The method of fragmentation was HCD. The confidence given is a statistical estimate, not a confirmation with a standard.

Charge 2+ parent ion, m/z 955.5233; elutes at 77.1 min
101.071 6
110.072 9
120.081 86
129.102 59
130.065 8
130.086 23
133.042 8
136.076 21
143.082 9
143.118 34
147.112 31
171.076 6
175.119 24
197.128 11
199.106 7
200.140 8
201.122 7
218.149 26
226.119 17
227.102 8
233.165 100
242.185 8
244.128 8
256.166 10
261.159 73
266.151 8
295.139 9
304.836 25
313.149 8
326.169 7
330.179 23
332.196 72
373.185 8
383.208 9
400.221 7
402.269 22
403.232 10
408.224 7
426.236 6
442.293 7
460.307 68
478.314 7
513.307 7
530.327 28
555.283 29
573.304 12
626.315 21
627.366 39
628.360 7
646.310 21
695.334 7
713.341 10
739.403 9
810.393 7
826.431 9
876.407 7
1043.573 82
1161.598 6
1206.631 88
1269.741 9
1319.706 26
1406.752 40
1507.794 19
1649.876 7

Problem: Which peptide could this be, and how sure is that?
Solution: FIAATSLYSPESIQAIAK - strong, 90%

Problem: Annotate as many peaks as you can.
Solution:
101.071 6 immonium Q
110.072 9 unknown
120.081 86 immonium F
129.102 59 y1-H2O
130.065 8 unknown
130.086 23 y1-NH3
133.042 8 unknown
136.076 21 immonium Y
143.082 9 int. AA
143.118 34 unknown
147.112 31 y1
171.076 6 unknown
175.119 24 unknown
197.128 11 unknown
199.106 7 int. PE-CO
200.140 8 y2-H2O
201.122 7 y2-NH3
218.149 26 y2
226.119 17 int. AAT-H2O
227.102 8 int. PE
233.165 100 a2
242.185 8 unknown
244.128 8 int. AAT
256.166 10 int. IAA
261.159 73 b2
266.151 8 unknown
295.139 9 unknown
304.836 25 unknown
313.149 8 unknown
326.169 7 unknown
330.179 23 unknown
332.196 72 b3
373.185 8 unknown
383.208 9 unknown
400.221 7 int. SIQA
402.269 22 y4
403.232 10 b4
408.224 7 unknown
426.236 6 unknown
442.293 7 unknown
460.307 68 unknown
478.314 7 unknown
513.307 7 unknown
530.327 28 y5
555.283 29 unknown
573.304 12 b6-H2O
626.315 21 int. PESIQA
627.366 39 unknown
628.360 7 unknown
646.310 21 unknown
695.334 7 unknown
713.341 10 unknown
739.403 9 unknown
810.393 7 unknown
826.431 9 unknown
876.407 7 unknown
1043.573 82 y10
1161.598 6 unknown
1206.631 88 y11
1269.741 9 unknown
1319.706 26 y12
1406.752 40 y13
1507.794 19 y14
1649.876 7 y16